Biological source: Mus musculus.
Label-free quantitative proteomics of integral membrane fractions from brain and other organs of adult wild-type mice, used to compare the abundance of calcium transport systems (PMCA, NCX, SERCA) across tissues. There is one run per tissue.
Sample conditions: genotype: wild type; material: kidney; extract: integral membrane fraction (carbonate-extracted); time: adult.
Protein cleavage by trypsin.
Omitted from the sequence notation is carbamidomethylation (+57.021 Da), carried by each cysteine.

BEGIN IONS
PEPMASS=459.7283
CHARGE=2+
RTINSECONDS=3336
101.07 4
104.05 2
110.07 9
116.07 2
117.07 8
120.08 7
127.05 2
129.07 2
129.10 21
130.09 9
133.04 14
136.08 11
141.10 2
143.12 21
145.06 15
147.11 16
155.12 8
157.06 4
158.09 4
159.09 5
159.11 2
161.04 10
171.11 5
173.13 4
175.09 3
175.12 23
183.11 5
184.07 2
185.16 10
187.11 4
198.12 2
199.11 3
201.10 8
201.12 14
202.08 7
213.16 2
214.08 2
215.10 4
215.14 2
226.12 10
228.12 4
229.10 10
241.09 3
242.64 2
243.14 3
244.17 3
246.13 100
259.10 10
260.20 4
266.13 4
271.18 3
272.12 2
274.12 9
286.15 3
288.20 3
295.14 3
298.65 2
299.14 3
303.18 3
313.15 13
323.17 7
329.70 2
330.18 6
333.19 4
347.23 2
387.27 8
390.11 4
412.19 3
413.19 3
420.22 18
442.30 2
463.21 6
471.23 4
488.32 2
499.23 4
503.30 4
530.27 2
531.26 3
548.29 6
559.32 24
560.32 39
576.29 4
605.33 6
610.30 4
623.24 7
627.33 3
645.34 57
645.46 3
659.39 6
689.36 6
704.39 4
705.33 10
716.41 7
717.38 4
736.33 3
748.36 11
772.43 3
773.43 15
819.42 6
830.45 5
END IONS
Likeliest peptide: CIPQSWK
Assignment confidence: 98%
Alternatives: none in contention
Formula: C41H63N11O11S; Calculated monoisotopic mass: 917.4429 Da; Share of listed intensity explained: 38%; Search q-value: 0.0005; Protein match: Low-density lipoprotein receptor-related protein 2 (Lrp2, A2ARV4); Position in protein: 3649-3655; Species: Mus musculus; Neutral mass: 917.442 Da; Stretches of unproven order: C1-I2
What each peak is:
101.07 imm Q
129.10 y1-18
130.09 y1-17
133.04 a1
147.11 y1
159.09 imm W
246.13 a2
274.12 b2
295.14 internal-PQS-18
313.15 internal-PQS
323.17 y5^2+
333.19 y2
420.22 y3
499.23 b4
530.27 y4-18
531.26 y4-17
548.29 y4
627.33 y5-18
645.34 y5
Another precursor seems to contribute: SGGGVGDVLR (2+, m/z 458.75): b2 145.06, y1 175.12, b3 202.08, b4 259.10, y2 288.20, y3 387.27, y5 559.32, y8 772.43